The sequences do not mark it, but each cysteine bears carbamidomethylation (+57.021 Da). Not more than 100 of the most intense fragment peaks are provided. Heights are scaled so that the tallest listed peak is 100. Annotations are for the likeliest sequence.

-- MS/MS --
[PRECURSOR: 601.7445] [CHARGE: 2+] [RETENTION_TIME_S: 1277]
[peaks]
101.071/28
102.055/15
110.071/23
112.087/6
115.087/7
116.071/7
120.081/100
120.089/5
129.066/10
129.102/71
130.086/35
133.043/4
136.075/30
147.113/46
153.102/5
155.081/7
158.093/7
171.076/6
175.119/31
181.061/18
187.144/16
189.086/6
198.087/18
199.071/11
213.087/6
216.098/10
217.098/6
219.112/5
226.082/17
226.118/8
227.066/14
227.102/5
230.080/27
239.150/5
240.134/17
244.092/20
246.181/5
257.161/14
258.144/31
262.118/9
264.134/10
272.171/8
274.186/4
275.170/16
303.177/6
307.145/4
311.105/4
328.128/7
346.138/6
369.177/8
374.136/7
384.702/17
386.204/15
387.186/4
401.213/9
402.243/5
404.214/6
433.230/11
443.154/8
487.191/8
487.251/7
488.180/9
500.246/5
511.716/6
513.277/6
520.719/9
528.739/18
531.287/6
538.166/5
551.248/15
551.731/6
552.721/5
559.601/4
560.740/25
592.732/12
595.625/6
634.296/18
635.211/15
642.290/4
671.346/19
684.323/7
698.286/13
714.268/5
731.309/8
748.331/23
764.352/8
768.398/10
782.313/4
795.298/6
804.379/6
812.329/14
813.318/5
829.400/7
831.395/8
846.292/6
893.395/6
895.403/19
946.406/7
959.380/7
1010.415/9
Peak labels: 120.081 -> F immonium | 129.102 -> y1-H2O | 147.113 -> y1 | 130.086 -> y1-NH3 | 258.144 -> y2-NH3 | 101.071 -> a1 | 748.331 -> y6-CH4SO | 244.092 -> b2 | 226.082 -> b2-H2O | 275.170 -> y2 | 102.055 -> E immonium | 635.211 -> b5-NH3 | 551.248 -> y4 | 386.204 -> y3-H2O | 257.161 -> y2-H2O | 812.329 -> y6 | 227.066 -> b2-NH3 | 698.286 -> y5 | 592.732 -> parent-H2O++ | 216.098 -> a2 | 488.180 -> b4-NH3 | 487.191 -> b4-H2O | 374.136 -> b3-NH3 | 487.251 -> y4-CH4SO | 404.214 -> y3 | 795.298 -> y6-NH3 | 538.166 -> internal NM(ox)M(ox)E | 387.186 -> y3-NH3
Proposed peptide: QDFNM(ox)M(ox)EQK
How sure: confident
Mods: oxidation on M5 and oxidation on M6; Theoretical neutral mass: 1201.4744 Da; Matched intensity: 46%; Bond coverage: 7 of 8; Protein: Alpha-adducin (ADD1, P35611); Residues: 47-55; Organism: Homo sapiens; Observed mass: 1201.474 Da

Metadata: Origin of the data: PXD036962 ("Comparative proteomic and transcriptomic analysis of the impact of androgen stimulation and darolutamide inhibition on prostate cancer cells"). The biological material was derived from Homo sapiens. The protein sample was treated with trypsin for digestion. Fragmentation was carried out by HCD, with Q Exactive Plus as the instrument.